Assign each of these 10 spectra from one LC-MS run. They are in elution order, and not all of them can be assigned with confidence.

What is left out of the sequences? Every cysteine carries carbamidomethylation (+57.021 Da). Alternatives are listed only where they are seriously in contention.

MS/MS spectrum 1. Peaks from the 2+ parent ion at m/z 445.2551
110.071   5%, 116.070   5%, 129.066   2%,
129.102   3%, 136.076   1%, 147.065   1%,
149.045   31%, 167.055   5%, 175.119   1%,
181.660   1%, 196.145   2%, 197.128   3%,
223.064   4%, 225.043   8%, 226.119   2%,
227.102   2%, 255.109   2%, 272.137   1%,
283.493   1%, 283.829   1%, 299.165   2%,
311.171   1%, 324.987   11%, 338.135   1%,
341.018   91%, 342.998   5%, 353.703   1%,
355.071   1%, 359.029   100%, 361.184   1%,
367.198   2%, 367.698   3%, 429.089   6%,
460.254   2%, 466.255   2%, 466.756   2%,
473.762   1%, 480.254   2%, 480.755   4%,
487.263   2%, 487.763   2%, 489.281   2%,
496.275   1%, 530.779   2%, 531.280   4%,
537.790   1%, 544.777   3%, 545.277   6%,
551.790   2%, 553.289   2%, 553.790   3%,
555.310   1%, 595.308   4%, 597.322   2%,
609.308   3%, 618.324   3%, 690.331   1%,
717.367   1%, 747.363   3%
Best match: RGSVSGAVR at M+1 - 30%
Labelled peaks:
m/z 175.119: y_1
m/z 487.263: b_5
m/z 489.281: y_5
m/z 597.322: b_7-18

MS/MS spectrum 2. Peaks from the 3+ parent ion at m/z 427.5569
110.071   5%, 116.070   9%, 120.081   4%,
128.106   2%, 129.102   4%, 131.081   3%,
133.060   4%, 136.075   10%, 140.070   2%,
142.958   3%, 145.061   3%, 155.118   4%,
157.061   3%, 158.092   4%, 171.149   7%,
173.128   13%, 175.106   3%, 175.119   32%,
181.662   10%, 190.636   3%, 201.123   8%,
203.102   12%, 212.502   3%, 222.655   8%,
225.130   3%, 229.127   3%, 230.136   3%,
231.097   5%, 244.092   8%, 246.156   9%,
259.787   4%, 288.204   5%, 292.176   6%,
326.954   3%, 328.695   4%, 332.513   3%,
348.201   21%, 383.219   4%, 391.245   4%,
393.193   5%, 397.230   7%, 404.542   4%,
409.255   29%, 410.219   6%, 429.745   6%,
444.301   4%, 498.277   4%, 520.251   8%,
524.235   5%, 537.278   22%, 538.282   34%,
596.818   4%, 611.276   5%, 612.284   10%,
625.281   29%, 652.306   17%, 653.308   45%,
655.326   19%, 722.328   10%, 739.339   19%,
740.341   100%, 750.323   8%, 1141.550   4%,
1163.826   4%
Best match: SGNEVHPDLRR at M+1 - 65%
Labelled peaks:
m/z 110.071: imm(H)
m/z 145.061: b_2
m/z 158.092: y_1-17
m/z 175.119: y_1
m/z 222.655: y_3^2+
m/z 328.695: y_5^2+
m/z 397.230: y_6^2+
m/z 444.301: y_3
m/z 596.818: y_10^2+

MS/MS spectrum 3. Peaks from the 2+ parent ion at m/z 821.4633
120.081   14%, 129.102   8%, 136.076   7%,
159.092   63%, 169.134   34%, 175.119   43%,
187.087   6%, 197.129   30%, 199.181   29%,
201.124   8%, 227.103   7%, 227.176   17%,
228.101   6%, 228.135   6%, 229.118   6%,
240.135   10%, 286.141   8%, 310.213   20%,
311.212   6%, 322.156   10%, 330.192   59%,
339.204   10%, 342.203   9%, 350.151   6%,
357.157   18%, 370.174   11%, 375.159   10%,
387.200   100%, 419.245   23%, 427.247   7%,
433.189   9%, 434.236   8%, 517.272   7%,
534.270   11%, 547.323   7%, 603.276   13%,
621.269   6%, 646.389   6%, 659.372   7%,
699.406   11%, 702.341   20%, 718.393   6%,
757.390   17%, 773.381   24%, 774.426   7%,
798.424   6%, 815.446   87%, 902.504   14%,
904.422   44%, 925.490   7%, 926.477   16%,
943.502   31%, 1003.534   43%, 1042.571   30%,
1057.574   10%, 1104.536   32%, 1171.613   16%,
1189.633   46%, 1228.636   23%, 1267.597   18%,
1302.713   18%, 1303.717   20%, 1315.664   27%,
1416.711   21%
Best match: AAPVLWTQQVLTTGR at M+1 - 99%
Labelled peaks:
m/z 159.092: imm(W)
m/z 175.119: y_1
m/z 240.135: b_3
m/z 310.213: internal PVL
m/z 339.204: b_4
m/z 434.236: y_4
m/z 547.323: y_5
m/z 646.389: y_6
m/z 902.504: y_8
m/z 1171.613: y_10-18
m/z 1189.633: y_10
m/z 1302.713: y_11
m/z 1303.717: y_11 M+1

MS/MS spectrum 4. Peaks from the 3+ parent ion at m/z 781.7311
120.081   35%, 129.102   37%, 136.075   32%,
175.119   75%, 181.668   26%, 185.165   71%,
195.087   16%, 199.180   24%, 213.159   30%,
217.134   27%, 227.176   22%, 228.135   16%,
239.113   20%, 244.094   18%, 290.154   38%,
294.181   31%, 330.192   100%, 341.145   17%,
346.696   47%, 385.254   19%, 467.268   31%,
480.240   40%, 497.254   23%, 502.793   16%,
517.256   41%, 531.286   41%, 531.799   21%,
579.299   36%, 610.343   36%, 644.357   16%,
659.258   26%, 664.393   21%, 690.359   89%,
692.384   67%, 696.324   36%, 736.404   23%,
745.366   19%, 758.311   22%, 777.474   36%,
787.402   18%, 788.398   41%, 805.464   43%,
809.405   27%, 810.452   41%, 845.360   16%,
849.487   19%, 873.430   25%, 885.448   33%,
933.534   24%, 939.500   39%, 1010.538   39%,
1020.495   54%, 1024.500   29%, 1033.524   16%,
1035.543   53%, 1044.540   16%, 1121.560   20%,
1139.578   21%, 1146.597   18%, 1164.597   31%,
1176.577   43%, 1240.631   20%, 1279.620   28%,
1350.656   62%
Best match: RGHEVLIQAGAGEGSAITDADFK at M+1 - 99%
Labelled peaks:
m/z 120.081: imm(F)
m/z 129.102: y_1-18
m/z 244.094: internal GEG
m/z 290.154: b_5^2+
m/z 294.181: y_2
m/z 346.696: b_6^2+
m/z 467.268: b_8^2+
m/z 480.240: b_4
m/z 502.793: b_9^2+
m/z 531.286: b_10^2+
m/z 579.299: b_5
m/z 664.393: a_6
m/z 692.384: b_6
m/z 696.324: y_6
m/z 777.474: a_7
m/z 805.464: b_7
m/z 809.405: y_7
m/z 873.430: y_18-18^2+
m/z 933.534: b_8
m/z 1024.500: y_10
m/z 1044.540: b_10-17

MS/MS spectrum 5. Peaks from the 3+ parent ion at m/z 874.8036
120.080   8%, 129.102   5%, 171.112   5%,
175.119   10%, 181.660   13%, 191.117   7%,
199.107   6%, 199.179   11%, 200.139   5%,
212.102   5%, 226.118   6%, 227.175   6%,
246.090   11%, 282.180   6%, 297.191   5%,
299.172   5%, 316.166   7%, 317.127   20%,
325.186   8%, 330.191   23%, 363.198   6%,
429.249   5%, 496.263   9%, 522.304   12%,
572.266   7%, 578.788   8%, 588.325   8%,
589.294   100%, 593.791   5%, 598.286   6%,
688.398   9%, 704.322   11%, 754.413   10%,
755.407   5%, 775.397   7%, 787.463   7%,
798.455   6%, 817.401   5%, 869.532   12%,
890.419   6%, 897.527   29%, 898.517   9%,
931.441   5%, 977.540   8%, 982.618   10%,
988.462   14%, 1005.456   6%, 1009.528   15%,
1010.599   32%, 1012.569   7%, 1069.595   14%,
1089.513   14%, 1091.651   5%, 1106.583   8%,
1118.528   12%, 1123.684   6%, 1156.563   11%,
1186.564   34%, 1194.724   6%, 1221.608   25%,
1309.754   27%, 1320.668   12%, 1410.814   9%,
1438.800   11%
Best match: FPALPLDPSAM(+15.99)VAQVGPQVVNINTK - 90%
Labelled peaks:
m/z 120.080: imm(F)
m/z 129.102: y_1-18
m/z 316.166: b_3
m/z 429.249: b_4
m/z 688.398: y_6
m/z 754.413: b_7
m/z 787.463: y_7
m/z 897.527: y_8-18
m/z 1009.528: b_10
m/z 1012.569: y_9
m/z 1069.595: y_10
m/z 1156.563: b_11

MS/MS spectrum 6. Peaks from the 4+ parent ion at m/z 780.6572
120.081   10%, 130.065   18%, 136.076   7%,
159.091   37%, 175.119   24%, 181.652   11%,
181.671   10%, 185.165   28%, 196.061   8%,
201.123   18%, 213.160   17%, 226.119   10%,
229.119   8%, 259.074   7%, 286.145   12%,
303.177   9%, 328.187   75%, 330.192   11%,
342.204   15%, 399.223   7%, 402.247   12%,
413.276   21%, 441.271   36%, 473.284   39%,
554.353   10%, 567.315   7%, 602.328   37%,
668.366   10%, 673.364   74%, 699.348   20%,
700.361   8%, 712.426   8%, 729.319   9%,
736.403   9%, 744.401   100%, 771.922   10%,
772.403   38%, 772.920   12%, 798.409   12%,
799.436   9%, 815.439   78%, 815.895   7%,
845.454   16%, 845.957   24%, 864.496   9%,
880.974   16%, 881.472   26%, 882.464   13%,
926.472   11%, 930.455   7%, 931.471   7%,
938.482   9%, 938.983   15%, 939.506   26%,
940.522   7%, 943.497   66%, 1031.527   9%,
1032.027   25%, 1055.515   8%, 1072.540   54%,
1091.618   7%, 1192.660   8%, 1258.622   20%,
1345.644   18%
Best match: GRPTSEAVEATAAILDESQTGAVYDAIVKR at M+1 - 60%
Labelled peaks:
m/z 136.076: imm(Y)
m/z 175.119: y_1
m/z 473.284: y_8-18^2+
m/z 699.348: b_7
m/z 798.409: b_8
m/z 864.496: y_7
m/z 939.506: y_17^2+
m/z 1091.618: y_10
m/z 1192.660: y_11

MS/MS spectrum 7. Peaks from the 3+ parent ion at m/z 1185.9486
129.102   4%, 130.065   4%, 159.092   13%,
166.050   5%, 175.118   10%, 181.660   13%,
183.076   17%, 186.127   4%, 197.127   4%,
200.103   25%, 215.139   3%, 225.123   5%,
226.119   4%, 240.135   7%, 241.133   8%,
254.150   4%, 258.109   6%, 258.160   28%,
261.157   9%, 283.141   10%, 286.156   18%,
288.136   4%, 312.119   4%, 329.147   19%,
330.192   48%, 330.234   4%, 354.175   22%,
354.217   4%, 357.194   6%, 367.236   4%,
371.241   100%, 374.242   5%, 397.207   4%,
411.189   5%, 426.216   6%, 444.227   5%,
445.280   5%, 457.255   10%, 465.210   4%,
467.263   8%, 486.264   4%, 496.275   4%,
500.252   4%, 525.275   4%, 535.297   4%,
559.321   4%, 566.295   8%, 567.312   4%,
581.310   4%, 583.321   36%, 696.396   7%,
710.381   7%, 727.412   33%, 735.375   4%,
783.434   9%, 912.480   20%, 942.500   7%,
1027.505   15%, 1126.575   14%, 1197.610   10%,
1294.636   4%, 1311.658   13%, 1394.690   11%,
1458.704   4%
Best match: VSALKALEGDAKWVASVEELM(+15.99)NAVDESIPDPVR at M+1 - 85%
Labelled peaks:
m/z 159.092: imm(W)
m/z 175.118: y_1
m/z 186.127: y_3^2+
m/z 197.127: internal PV
m/z 240.135: b_3-18
m/z 258.160: internal WV-28
m/z 286.156: internal WV
m/z 354.217: y_3-17
m/z 357.194: internal WVA
m/z 371.241: y_3
m/z 444.227: internal WVAS
m/z 486.264: y_4
m/z 566.295: y_5-17
m/z 583.321: y_5
m/z 696.396: y_6
m/z 783.434: y_7
m/z 912.480: y_8
m/z 1027.505: y_9
m/z 1126.575: y_10
m/z 1197.610: y_11
m/z 1294.636: y_12-17
m/z 1311.658: y_12
m/z 1394.690: y_13-64
m/z 1458.704: y_13

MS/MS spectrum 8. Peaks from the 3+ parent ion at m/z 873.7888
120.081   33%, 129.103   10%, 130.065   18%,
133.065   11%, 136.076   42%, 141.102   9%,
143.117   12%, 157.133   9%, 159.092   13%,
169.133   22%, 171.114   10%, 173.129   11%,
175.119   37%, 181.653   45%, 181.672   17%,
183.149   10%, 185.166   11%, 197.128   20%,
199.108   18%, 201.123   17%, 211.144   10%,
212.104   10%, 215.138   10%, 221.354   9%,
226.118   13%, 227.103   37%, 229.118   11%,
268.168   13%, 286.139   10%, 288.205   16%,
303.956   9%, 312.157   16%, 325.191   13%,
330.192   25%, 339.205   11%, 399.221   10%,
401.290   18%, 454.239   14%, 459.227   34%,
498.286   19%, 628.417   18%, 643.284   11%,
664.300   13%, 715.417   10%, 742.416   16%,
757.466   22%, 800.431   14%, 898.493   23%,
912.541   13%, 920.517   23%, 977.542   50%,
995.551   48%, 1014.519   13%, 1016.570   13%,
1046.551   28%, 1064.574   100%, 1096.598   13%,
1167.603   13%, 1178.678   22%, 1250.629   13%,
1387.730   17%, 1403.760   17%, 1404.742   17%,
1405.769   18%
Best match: VAPVFDLGIGMDPEISGYENIIIR at M+1 - 99%
Labelled peaks:
m/z 120.081: imm(F)
m/z 136.076: imm(Y)
m/z 143.117: a_2
m/z 171.114: b_2
m/z 175.119: y_1
m/z 268.168: b_3
m/z 286.139: internal DLG
m/z 288.205: y_2
m/z 401.290: y_3
m/z 459.227: internal PVFD
m/z 628.417: y_5
m/z 742.416: b_7
m/z 757.466: y_6
m/z 920.517: y_7
m/z 977.542: y_8
m/z 1046.551: y_9-18
m/z 1064.574: y_9
m/z 1167.603: y_21-17^2+
m/z 1403.760: y_12

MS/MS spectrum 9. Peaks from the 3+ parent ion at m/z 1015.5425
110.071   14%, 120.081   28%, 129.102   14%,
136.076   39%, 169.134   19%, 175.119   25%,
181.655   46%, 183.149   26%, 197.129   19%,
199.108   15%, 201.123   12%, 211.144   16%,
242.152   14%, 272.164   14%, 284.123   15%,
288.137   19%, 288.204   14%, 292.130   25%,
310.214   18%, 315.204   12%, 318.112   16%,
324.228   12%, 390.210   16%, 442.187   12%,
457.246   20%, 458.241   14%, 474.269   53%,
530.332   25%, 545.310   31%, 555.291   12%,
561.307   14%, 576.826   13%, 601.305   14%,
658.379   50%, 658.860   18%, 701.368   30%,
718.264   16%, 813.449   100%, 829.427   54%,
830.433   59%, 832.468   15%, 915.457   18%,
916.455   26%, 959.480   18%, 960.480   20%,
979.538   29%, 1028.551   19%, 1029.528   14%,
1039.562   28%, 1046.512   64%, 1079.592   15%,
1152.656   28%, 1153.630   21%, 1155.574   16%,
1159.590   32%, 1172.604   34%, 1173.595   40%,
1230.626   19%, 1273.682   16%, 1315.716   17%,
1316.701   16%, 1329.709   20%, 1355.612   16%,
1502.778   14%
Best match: TTTHLFQPLLYQVATGILSEGDIAPTTR at M+1 - 98%
Labelled peaks:
m/z 110.071: imm(H)
m/z 120.081: imm(F)
m/z 136.076: imm(Y)
m/z 175.119: y_1
m/z 183.149: internal PL-28
m/z 199.108: internal PT
m/z 201.123: internal LS
m/z 211.144: internal PL
m/z 292.130: internal YQ
m/z 324.228: internal PLL
m/z 457.246: y_4-17
m/z 474.269: y_4
m/z 545.310: y_5
m/z 576.826: b_10^2+
m/z 658.379: y_6
m/z 701.368: b_6
m/z 829.427: b_7
m/z 830.433: y_8
m/z 959.480: y_9
m/z 960.480: y_9 M+1
m/z 1039.562: b_9
m/z 1046.512: y_10
m/z 1152.656: b_10
m/z 1159.590: y_11
m/z 1315.716: b_11
m/z 1329.709: y_13

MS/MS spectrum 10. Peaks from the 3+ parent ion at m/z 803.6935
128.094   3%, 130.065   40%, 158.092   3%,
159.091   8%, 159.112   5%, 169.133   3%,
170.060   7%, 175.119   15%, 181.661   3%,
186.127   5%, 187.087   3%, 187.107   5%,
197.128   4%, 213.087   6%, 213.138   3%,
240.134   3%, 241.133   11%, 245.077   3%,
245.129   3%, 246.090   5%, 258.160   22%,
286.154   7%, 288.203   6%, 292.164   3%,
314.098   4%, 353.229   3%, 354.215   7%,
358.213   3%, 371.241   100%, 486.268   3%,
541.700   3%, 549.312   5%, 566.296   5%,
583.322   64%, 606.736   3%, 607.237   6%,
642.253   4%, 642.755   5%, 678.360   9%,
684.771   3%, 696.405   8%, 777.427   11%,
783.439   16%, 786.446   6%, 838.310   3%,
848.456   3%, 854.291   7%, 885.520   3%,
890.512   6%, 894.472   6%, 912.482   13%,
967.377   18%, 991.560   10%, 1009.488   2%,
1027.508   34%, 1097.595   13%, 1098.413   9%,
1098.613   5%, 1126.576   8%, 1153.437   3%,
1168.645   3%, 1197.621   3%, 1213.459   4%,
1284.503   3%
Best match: WVASVEELMNAVDESIPDPVR with an iron(III) ion in place of three protons (+52.911 Da); the site is not settled - 90%
Labelled peaks:
m/z 158.092: y_1-17
m/z 159.091: imm(W)
m/z 159.112: internal SV-28
m/z 169.133: internal PV-28
m/z 175.119: y_1
m/z 187.107: internal SV
m/z 197.128: internal PV
m/z 213.087: internal PD
m/z 245.077: internal DE
m/z 246.090: internal MN
m/z 258.160: a_2
m/z 286.154: b_2
m/z 292.164: y_5^2+
m/z 353.229: y_3-18
m/z 354.215: y_3-17
m/z 371.241: y_3
m/z 486.268: y_4
m/z 566.296: y_5-17
m/z 583.322: y_5
m/z 696.405: y_6
m/z 783.439: y_7
m/z 854.291: b_7
m/z 894.472: y_8-18
m/z 912.482: y_8
m/z 967.377: b_8
m/z 1009.488: y_9-18
m/z 1027.508: y_9
m/z 1098.413: b_9
m/z 1126.576: y_10
m/z 1197.621: y_11

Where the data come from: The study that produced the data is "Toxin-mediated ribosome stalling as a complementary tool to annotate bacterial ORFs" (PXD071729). The origin of the sample is Mycobacterium tuberculosis H37Rv. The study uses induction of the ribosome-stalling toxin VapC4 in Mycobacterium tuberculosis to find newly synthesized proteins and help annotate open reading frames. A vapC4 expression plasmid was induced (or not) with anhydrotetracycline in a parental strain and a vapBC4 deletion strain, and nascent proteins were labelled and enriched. Protein cleavage by trypsin. Instrument: Orbitrap Eclipse.